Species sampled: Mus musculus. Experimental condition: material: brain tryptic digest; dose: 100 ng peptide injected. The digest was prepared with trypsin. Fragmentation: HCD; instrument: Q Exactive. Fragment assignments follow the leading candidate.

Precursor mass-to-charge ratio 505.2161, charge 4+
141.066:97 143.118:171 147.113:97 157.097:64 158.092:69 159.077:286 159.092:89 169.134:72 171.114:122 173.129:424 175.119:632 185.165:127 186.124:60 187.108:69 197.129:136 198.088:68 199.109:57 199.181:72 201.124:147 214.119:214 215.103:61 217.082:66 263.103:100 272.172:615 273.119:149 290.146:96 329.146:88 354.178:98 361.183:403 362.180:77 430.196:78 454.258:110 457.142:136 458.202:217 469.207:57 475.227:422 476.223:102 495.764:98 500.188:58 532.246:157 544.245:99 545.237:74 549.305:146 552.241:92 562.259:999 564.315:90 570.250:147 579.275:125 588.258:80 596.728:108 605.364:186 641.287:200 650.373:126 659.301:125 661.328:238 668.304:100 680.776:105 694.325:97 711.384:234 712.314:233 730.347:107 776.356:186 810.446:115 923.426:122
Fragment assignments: no assignments
Candidate peptides: no confident match